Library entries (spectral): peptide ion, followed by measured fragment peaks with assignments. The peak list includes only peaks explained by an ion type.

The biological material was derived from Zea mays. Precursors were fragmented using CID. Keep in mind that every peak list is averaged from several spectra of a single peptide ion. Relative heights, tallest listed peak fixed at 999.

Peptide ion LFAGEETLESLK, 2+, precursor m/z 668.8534
233.16 (234) "a2"
234.17 (68) "a2 iso1"
259.09 (48) "internal-EE"
260.20 (35) "y2"
261.16 (81) "b2"
332.19 (92) "b3"
347.22 (132) "y3"
405.17 (67) "internal-FAGE"
465.74 (38) "y8-H2O²⁺"
476.27 (108) "y4"
589.35 (122) "y5"
612.30 (157) "y11²⁺"
647.30 (82) "b6"
659.85 (56) "prec-H2O²⁺"
690.40 (225) "y6"
730.32 (139) "b7-H2O"
819.43 (352) "y7"
948.47 (131) "y8"
1005.50 (692) "y9"
1058.53 (35) "y10-H2O"
1076.53 (999) "y10"
1223.61 (140) "y11"
Estimated confidence: high